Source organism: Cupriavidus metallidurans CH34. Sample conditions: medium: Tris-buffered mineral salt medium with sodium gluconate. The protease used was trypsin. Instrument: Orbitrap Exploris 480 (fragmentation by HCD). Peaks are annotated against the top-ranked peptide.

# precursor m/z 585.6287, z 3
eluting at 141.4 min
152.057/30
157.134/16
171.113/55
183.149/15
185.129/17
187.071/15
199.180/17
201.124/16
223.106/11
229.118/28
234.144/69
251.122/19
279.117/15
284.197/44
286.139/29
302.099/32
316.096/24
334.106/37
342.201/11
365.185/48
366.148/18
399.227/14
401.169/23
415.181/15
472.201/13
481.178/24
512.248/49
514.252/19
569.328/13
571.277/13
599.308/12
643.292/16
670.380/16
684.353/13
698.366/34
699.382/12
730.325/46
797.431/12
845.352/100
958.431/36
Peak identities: 157.134 -> internal AL-CO, 171.113 -> b2, 185.129 -> internal AL, 187.071 -> internal GE, 201.124 -> internal LD-CO, 229.118 -> internal LD, 234.144 -> y2, 251.122 -> internal MF-CO, 279.117 -> internal MF, 284.197 -> b3, 286.139 -> internal LDG, 302.099 -> internal DGE, 316.096 -> internal DSM-H2O, 334.106 -> internal DSM, 342.201 -> internal LLD, 365.185 -> y3, 366.148 -> internal SMF, 401.169 -> internal DGEV, 415.181 -> internal LDGE, 512.248 -> y4, 569.328 -> b6, 643.292 -> y5, 670.380 -> a7, 698.366 -> b7, 730.325 -> y6, 797.431 -> b8, 845.352 -> y7, 958.431 -> y8
First choice: VALLDGEVIDSMFMSK
Certainty: 99%
Modified residues: none | Elemental formula: C77H127N17O25S2 | Explained intensity: 82% | Bonds covered: 11 of 15 | Protein: Isocitrate dehydrogenase [NADP] (icdA, Q1LGX5) | Position in protein: 216-231 | Organism: Cupriavidus metallidurans | Measured neutral mass: 1753.864 Da | Order taken from the database: V1-A2, L4-G6, S15-K16